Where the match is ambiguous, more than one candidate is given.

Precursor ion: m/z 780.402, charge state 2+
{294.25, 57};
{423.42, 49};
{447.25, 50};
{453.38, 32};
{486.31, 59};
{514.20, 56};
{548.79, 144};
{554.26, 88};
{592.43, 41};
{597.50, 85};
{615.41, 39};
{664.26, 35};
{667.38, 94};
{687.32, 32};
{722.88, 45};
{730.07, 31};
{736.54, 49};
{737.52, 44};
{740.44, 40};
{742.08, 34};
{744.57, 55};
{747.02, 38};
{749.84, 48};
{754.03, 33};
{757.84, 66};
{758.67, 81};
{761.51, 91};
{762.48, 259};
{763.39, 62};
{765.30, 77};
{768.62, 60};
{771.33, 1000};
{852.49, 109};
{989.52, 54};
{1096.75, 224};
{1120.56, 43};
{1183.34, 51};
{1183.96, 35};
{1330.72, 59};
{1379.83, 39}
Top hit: QTFSPFGQIMEIR[Label:13C(6)]
Certainty: 99%
Formula: C64[13C]6H108N18O20S
Monoisotopic mass: 1558.7909 Da
Matched intensity: 59%
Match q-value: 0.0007
Neutral mass: 1558.789 Da
Stretches of unproven order: Q1-T2, P5-F6
Peak assignments: y2 = 294.25, y3 = 423.42, b4-NH3 = 447.25, y9++ = 548.79, y4 = 554.26, y10++ = 592.43, y5 = 667.38, b7 = 765.30, p-H2O++ = 771.33, y7 = 852.49, b9-NH3 = 989.52, y9 = 1096.75, b10-NH3 = 1120.56, y11 = 1330.72, b12 = 1379.83

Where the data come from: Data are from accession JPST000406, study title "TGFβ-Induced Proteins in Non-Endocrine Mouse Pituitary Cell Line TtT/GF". The sample was taken from Mus musculus. Sample details: strain: TtT/GF; material: cultured cells; silac mix: vehicle (light) and SB431542 TGFβ receptor I inhibitor (heavy); fraction: fraction 11. The protease here was trypsin. The instrument in this experiment was LTQ Orbitrap. Fragments were measured at unit resolution, so match them within 0.5 m/z.